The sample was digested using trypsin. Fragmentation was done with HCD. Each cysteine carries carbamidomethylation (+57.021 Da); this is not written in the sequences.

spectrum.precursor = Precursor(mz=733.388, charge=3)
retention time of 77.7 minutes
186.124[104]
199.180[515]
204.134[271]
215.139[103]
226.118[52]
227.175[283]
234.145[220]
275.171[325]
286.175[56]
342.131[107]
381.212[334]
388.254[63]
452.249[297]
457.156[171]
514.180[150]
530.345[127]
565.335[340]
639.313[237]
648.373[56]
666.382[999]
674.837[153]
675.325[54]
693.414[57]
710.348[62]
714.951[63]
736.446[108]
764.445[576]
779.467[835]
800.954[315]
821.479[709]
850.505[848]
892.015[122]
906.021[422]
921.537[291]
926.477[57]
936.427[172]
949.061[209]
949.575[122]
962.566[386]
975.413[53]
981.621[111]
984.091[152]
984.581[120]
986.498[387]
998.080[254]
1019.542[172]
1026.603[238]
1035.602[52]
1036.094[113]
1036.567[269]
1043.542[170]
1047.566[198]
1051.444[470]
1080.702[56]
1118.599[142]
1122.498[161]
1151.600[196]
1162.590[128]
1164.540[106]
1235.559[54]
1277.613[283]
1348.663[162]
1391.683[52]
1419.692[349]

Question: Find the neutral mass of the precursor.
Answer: 2197.142 Da, which is the difference m/z − 1.00728 multiplied by 3.

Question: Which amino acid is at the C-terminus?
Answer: Lysine (K).

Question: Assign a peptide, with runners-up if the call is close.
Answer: ILFRYAGPEDDAAITLAFSK (almost certain, 99%)

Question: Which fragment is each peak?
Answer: 199.18 (a2) | 215.14 (int(IT)) | 226.12 (int(AGP)) | 227.18 (b2) | 234.15 (y2) | 286.18 (int(AIT)) | 342.13 (int(PED)) | 381.21 (y3) | 452.25 (y4) | 457.16 (int(PEDD)) | 530.35 (b4) | 565.34 (y5) | 639.31 (b11++) | 648.37 (y6-H2O) | 666.38 (y6) | 674.84 (b12++) | 693.41 (b5) | 710.35 (b13++) | 736.45 (a6) | 764.45 (b6) | 779.47 (y7) | 821.48 (b7) | 850.51 (y8) | 921.54 (y9) | 986.50 (y18++) | 1019.54 (y10-NH3) | 1036.57 (y10) | 1047.57 (b9) | 1151.60 (y11) | 1162.59 (b10) | 1277.61 (b11) | 1348.66 (b12) | 1419.69 (b13)

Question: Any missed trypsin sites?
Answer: Yes, 1; the enzyme did not cut after R4.